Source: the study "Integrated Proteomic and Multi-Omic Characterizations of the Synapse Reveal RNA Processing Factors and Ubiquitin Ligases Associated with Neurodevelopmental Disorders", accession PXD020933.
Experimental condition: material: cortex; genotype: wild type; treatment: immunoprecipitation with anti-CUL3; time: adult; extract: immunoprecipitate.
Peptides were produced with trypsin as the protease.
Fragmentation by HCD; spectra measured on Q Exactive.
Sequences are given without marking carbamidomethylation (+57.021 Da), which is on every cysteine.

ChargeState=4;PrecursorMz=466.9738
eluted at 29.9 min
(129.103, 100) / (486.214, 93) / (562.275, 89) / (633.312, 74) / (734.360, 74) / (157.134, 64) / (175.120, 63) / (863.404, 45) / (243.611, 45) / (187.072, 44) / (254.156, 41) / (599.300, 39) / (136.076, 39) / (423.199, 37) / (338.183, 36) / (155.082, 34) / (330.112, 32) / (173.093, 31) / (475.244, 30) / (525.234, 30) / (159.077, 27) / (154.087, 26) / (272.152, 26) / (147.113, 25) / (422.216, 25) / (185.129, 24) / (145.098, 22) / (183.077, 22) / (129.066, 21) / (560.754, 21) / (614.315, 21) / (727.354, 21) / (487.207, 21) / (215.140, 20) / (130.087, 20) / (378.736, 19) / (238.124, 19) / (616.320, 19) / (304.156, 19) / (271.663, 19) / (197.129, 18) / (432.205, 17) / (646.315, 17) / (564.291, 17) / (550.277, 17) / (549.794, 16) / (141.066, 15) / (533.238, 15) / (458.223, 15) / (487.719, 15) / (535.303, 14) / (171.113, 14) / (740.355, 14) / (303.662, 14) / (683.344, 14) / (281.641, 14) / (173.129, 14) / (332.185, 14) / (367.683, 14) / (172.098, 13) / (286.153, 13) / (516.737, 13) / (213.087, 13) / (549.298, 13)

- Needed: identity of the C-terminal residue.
  That is arginine (R).

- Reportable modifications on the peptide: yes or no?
  Yes, the following: oxidation on M3.

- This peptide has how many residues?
  Peptide length = 16 residues.

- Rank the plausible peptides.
  EAM[Oxidation]RLQAGEETASHYR, 0.99

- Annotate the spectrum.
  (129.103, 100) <none> / (486.214, 93) <b4-H2O> / (562.275, 89) <y4> / (633.312, 74) <y5> / (734.360, 74) <y6> / (157.134, 64) <none> / (175.120, 63) <y1> / (863.404, 45) <y7> / (243.611, 45) <b4-H2O²⁺> / (187.072, 44) <int. GE> / (254.156, 41) <none> / (599.300, 39) <b5-H2O> / (136.076, 39) <imm(Y)> / (423.199, 37) <y7-H2O²⁺> / (338.183, 36) <y2> / (155.082, 34) <none> / (330.112, 32) <b3-H2O> / (173.093, 31) <a2> / (475.244, 30) <y3> / (525.234, 30) <y9²⁺> / (159.077, 27) <int. AS> / (154.087, 26) <none> / (272.152, 26) <none> / (147.113, 25) <none> / (422.216, 25) <none> / (185.129, 24) <none> / (145.098, 22) <none> / (183.077, 22) <b2-H2O> / (129.066, 21) <int. AG> / (560.754, 21) <y10²⁺> / (614.315, 21) <none> / (727.354, 21) <b6-H2O> / (487.207, 21) <none> / (215.140, 20) <none> / (130.087, 20) <none> / (378.736, 19) <none> / (238.124, 19) <y3²⁺> / (616.320, 19) <none> / (304.156, 19) <none> / (271.663, 19) <none> / (197.129, 18) <none> / (432.205, 17) <y7²⁺> / (646.315, 17) <none> / (564.291, 17) <none> / (550.277, 17) <none> / (549.794, 16) <none> / (141.066, 15) <int. AS-H2O> / (533.238, 15) <none> / (458.223, 15) <none> / (487.719, 15) <y8-H2O²⁺> / (535.303, 14) <none> / (171.113, 14) <none> / (740.355, 14) <none> / (303.662, 14) <none> / (683.344, 14) <none> / (281.641, 14) <y4²⁺> / (173.129, 14) <none> / (332.185, 14) <none> / (367.683, 14) <y6²⁺> / (172.098, 13) <none> / (286.153, 13) <none> / (516.737, 13) <none> / (213.087, 13) <none> / (549.298, 13) <none>